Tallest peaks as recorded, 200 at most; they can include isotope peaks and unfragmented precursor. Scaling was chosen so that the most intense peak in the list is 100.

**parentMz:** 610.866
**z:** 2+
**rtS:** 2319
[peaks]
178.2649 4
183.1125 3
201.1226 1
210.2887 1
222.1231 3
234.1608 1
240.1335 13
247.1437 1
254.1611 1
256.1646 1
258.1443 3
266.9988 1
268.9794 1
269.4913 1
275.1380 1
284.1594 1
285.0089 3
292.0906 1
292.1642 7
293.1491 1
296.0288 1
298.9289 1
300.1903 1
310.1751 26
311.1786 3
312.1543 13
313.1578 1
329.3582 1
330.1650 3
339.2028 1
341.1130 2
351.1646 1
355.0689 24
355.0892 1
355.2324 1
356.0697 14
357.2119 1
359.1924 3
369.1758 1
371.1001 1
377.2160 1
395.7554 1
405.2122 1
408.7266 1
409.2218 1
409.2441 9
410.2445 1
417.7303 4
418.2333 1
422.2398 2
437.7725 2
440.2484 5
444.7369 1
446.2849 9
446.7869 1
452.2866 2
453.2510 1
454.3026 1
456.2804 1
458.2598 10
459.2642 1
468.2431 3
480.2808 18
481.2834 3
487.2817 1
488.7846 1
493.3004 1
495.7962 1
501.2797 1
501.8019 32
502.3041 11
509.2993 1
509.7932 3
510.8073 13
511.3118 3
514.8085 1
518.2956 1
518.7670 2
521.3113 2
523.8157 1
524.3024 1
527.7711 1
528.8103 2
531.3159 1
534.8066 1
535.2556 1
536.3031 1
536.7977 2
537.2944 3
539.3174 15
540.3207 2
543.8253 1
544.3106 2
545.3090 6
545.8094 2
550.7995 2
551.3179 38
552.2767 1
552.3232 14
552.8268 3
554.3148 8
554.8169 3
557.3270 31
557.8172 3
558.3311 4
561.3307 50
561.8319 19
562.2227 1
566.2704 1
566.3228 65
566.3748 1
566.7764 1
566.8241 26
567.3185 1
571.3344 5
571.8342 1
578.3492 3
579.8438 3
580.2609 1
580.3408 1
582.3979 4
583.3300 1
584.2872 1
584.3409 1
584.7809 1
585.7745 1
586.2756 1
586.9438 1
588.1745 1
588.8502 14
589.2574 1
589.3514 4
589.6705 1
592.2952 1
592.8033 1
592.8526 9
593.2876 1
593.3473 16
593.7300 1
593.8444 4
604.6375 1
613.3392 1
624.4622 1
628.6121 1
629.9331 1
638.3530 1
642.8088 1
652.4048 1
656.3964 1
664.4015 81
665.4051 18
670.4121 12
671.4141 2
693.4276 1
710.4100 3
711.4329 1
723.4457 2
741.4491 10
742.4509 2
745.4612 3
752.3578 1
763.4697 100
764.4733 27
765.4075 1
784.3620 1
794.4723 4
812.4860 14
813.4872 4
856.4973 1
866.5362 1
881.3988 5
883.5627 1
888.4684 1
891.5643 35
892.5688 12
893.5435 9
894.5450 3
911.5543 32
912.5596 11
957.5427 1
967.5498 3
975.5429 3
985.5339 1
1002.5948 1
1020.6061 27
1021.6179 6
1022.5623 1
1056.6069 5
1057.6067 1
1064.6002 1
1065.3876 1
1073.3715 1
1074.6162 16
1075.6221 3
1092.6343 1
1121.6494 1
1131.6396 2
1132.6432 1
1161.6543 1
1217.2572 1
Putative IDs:
* VTEKVLAAVYK (99%)
Modifications: none; Molecular formula: C57H97N13O16; Cleavages seen: 10 of 10; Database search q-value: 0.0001; Neutral mass: 1219.717 Da
Peaks accounted for: 763.4697 = y7+; 664.4015 = y6+; 561.3307 = y10++; 551.3179 = y5+; 891.5643 = y8+; 501.8019 = y9-H2O++; 911.5543 = b9+; 557.3270 = b5+; 764.4733 = y7+ isotope; 1020.6061 = y9+; 310.1751 = y2+; 561.8319 = y10++ isotope; 480.2808 = y4+; 665.4051 = y6+ isotope; 1074.6162 = b10+; 539.3174 = b5-H2O+; 552.3232 = y5+ isotope; 812.4860 = b8+; 312.1543 = b3-H2O+; 510.8073 = y9++; 240.1335 = internal EK-H2O; 670.4121 = b6+; 892.5688 = y8+ isotope; 912.5596 = b9+ isotope; 502.3041 = y9-H2O++ isotope; 458.2598 = b4+; 741.4491 = b7+; 409.2441 = y3+; 446.2849 = y8++; 893.5435 = b9-H2O+; 292.1642 = y2-H2O+; 1021.6179 = y9+ isotope; 1056.6069 = b10-H2O+; 440.2484 = b4-H2O+; 813.4872 = b8+ isotope; 794.4723 = b8-H2O+; 558.3311 = b5+ isotope; 511.3118 = y9++ isotope; 894.5450 = b9-H2O+ isotope; 330.1650 = b3+; 1075.6221 = b10+ isotope; 258.1443 = internal EK; 183.1125 = b2-H2O+; 359.1924 = internal TEK; 311.1786 = y2+ isotope; 481.2834 = y4+ isotope; 671.4141 = b6+ isotope; 437.7725 = y8-NH3++; 540.3207 = b5-H2O+ isotope; 742.4509 = b7+ isotope; 528.8103 = b10-H2O++; 723.4457 = b7-H2O+; 1002.5948 = y9-H2O+; 201.1226 = b2+; 1057.6067 = b10-H2O+ isotope; 357.2119 = internal EKV; 1121.6494 = y10+; 883.5627 = a9+; 293.1491 = y2-NH3+; 339.2028 = internal EKV-H2O; 652.4048 = b6-H2O+; 405.2122 = internal AAVY; 355.2324 = internal VLAA; 410.2445 = y3+ isotope; 456.2804 = b9++; 459.2642 = b4+ isotope; 446.7869 = y8++ isotope; 313.1578 = b3-H2O+ isotope; 256.1646 = internal LAA

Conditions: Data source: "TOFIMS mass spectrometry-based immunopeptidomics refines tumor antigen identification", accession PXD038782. Organism(s): Homo sapiens. Recorded for this sample: extract: HLA ligand immunoaffinity purification; method: Orbitrap Fusion Lumos DDA. No digest: the peptides were measured without adding a protease. Which fragmentation method? CID.